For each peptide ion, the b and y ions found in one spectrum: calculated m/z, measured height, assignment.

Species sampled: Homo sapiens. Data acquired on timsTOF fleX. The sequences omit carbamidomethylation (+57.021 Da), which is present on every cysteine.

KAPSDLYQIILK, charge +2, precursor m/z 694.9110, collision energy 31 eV
260.197 (83) (y(2))
499.251 (18) (b(5))
614.424 (42) (y(5))
775.398 (100) (b(7))
777.487 (35) (y(6))
890.571 (37) (y(7))
903.457 (64) (b(8))
1016.541 (33) (b(9))
1092.630 (44) (y(9))
1129.625 (40) (b(10))
1189.683 (32) (y(10))
1242.709 (27) (b(11))

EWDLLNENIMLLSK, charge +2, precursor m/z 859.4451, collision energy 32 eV
316.129 (27) (b(2))
347.229 (45) (y(3))
431.156 (41) (b(3))
460.313 (75) (y(4))
544.240 (41) (b(4))
591.353 (43) (y(5))
657.324 (100) (b(5))
704.438 (14) (y(6))
771.367 (42) (b(6))
818.480 (32) (y(7))
947.523 (31) (y(8))
1061.566 (28) (y(9))
1174.650 (37) (y(10))
1287.734 (18) (y(11))
1371.661 (21) (b(11))

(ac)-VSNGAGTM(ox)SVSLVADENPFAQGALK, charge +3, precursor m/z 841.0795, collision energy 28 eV
260.197 (53) (y(2))
331.234 (32) (y(3))
388.255 (52) (y(4))
416.240 (87) (y(8)++)
473.261 (59) (y(9)++)
516.314 (100) (y(5))
587.351 (67) (y(6))
680.349 (81) (y(13)++)
734.420 (67) (y(7))
780.407 (94) (y(15)++)
831.472 (50) (y(8))
873.457 (48) (y(17)++)
945.515 (52) (y(9))
1189.585 (37) (y(11))
1260.622 (19) (y(12))

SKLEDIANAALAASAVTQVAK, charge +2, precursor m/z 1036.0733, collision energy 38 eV
445.277 (79) (y(4))
757.409 (100) (b(7))
874.499 (52) (y(9))
942.489 (70) (b(9))
1129.658 (17) (y(12))

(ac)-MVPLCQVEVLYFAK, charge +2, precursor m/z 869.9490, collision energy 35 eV
273.127 (55) (b(2))
365.218 (100) (y(3))
528.282 (49) (y(4))
641.366 (22) (y(5))
643.294 (57) (b(5))
740.434 (49) (y(6))
869.477 (85) (y(7))
968.545 (85) (y(8))
999.464 (43) (b(8))
1096.604 (39) (y(9))
1211.616 (13) (b(10))
1256.634 (61) (y(10))
1466.771 (63) (y(12))

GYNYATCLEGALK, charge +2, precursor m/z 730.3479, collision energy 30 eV
260.197 (95) (y(2))
331.234 (28) (y(3))
335.135 (71) (b(3))
388.255 (32) (y(4))
498.198 (35) (b(4))
517.298 (63) (y(5))
569.235 (47) (b(5))
630.382 (36) (y(6))
670.283 (47) (b(6))
790.413 (60) (y(7))
830.314 (4) (b(7))
891.460 (100) (y(8))
943.398 (17) (b(8))
962.498 (63) (y(9))
1072.440 (10) (b(9))
1125.561 (24) (y(10))
1129.462 (26) (b(10))
1239.604 (52) (y(11))
1313.583 (20) (b(12))

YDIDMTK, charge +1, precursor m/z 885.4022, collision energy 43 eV
248.160 (44) (y(2))
379.201 (100) (y(3))
494.228 (47) (y(4))
507.209 (58) (b(4))
607.312 (38) (y(5))
638.249 (20) (b(5))

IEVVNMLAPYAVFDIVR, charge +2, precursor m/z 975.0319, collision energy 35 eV
243.134 (79) (b(2))
342.202 (100) (b(3))
387.271 (29) (y(3))
441.271 (81) (b(4))
502.298 (60) (y(4))
686.354 (56) (b(6))
799.438 (58) (b(7))
870.475 (57) (b(8))
967.528 (41) (b(9))
982.536 (53) (y(8))
1079.588 (51) (y(9))
1150.625 (57) (y(10))
1263.710 (50) (y(11))
1508.793 (48) (y(13))

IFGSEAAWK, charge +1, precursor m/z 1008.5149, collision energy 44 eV
333.192 (97) (y(2))
404.229 (100) (y(3))
475.266 (45) (y(4))
605.293 (25) (b(6))
676.330 (81) (b(7))
748.362 (27) (y(7))
862.409 (77) (b(8))

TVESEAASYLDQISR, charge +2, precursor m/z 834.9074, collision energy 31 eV
201.123 (98) (b(2))
262.151 (100) (y(2))
330.166 (63) (b(3))
375.235 (81) (y(3))
503.294 (50) (y(4))
546.241 (45) (b(5))
617.278 (46) (b(6))
618.321 (76) (y(5))
688.315 (46) (b(7))
731.405 (45) (y(6))
775.347 (59) (b(8))
894.468 (45) (y(7))
938.410 (37) (b(9))
981.500 (48) (y(8))
1051.494 (7) (b(10))
1052.537 (76) (y(9))
1123.574 (24) (y(10))
1166.521 (45) (b(11))
1252.617 (47) (y(11))
1294.580 (59) (b(12))
1339.649 (11) (y(12))
1407.664 (19) (b(13))

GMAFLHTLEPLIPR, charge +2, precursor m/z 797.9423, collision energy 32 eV
272.172 (87) (y(2))
407.175 (100) (b(4))
595.393 (92) (y(5))
657.318 (76) (b(6))
758.365 (85) (b(7))
837.519 (63) (y(7))
871.449 (93) (b(8))
938.567 (75) (y(8))
1000.492 (32) (b(9))
1075.626 (29) (y(9))
1188.710 (56) (y(10))

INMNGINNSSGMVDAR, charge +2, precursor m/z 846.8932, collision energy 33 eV
359.175 (82) (b(3))
361.183 (51) (y(3))
460.251 (100) (y(4))
591.292 (68) (y(5))
648.313 (43) (y(6))
735.345 (41) (y(7))
822.377 (20) (y(8))
936.420 (56) (y(9))
1050.463 (54) (y(10))
1163.547 (9) (y(11))
1220.569 (36) (y(12))
1518.667 (34) (b(15))